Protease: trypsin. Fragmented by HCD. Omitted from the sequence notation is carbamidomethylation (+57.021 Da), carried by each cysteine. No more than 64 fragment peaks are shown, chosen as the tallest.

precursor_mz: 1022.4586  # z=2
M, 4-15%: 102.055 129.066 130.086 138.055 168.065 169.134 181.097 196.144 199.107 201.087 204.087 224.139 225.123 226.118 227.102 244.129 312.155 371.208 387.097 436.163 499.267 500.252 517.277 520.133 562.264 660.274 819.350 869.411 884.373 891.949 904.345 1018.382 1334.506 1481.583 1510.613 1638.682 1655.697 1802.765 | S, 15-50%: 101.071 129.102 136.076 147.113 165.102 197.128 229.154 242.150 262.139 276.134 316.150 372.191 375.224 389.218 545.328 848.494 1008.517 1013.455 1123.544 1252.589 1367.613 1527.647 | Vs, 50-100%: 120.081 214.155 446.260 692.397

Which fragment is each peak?
147.113 [y1 +K] | 262.139 [y2 +D] | 375.224 [y3 +L] | 446.260 [y4 +A] | 545.328 [y5 +V] | 692.397 [y6 +F] | 848.494 [y8 +GV] | 1008.517 [y9 +C] | 1123.544 [y10 +D] | 1252.589 [y11 +E] | 1367.613 [y12 +D] | 1527.647 [y13 +C] | 1655.697 [y14 +Q] | 1802.765 [y15 +F] | 242.150 [b2 +QL] | 389.218 [b3 +F] | 517.277 [b4 +Q] | 129.102 [y1-H2O] | 130.086 [y1-NH3] | 244.129 [y2-H2O] | 1510.613 [y13-NH3] | 1638.682 [y14-NH3] | 819.350 [y14-H2O^2] | 224.139 [b2-H2O] | 225.123 [b2-NH3] | 371.208 [b3-H2O] | 372.191 [b3-NH3] | 499.267 [b4-H2O] | 500.252 [b4-NH3] | 660.274 [b5-NH3] | 904.345 [b7-NH3] | 1334.506 [b11-H2O] | 1481.583 [b12-H2O] | 101.071 [a1] | 214.155 [a2] | 1013.455 [precursor-H2O^2] | 276.134 [internal FQ] | 436.163 [internal FQC] | 520.133 [internal CDED] | 102.055 [imm E] | 120.081 [imm F]

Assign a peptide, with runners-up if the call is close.
1. QLFQCDEDCGVFVALDK (very strong, 99%)

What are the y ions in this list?
y1, y2, y3, y4, y5, y6, y8, y9, y10, y11, y12, y13, y14 and y15.

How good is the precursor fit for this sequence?
Error in ppm: -2.5 (calculated m/z 1022.4612).